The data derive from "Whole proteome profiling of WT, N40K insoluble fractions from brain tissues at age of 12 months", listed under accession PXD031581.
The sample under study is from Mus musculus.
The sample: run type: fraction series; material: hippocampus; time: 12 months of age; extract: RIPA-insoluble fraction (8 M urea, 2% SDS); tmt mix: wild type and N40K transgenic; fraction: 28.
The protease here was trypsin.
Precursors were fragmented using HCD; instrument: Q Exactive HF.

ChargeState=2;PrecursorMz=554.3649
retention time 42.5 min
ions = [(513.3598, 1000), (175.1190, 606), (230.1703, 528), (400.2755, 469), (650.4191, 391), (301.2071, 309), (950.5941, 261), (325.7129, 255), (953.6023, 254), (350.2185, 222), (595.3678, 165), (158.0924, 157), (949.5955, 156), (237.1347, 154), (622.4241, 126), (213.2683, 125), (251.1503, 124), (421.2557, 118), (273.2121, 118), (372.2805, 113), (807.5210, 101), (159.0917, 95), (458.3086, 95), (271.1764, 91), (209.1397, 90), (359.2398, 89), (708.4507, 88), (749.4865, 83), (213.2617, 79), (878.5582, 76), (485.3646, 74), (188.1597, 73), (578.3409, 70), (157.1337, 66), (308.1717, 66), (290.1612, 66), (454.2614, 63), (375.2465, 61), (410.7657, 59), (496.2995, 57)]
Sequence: (+229.16)-AVLHVALR
Est. probability: 0.99
Modified residues: a TMT 6/10/11-plex tag on the N-terminus
Molecular formula: C48[13C]4H91N14[15N]O11
Monoisotopic mass: 1106.7127 Da
Mass error: +2.3 ppm
Explained intensity: 81%
Bonds covered: 7 of 7
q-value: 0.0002
Observed mass: 1106.715 Da
Marked peaks: y1-NH3+ at 158.0924; y1+ at 175.1190; internal HV-CO at 209.1397; cleaved tag at 230.1703; internal HV at 237.1347; internal LH at 251.1503; y2-NH3+ at 271.1764; a1+ at 273.2121; b1+ at 301.2071; internal HVA at 308.1717; b4++ at 325.7129; internal VLH at 350.2185; y3+ at 359.2398; a2+ at 372.2805; b5++ at 375.2465; b2+ at 400.2755; b6++ at 410.7657; internal LHVA at 421.2557; y4+ at 458.3086; a3+ at 485.3646; b3+ at 513.3598; y5-NH3+ at 578.3409; y5+ at 595.3678; a4+ at 622.4241; b4+ at 650.4191; y6+ at 708.4507; b5+ at 749.4865; y7+ at 807.5210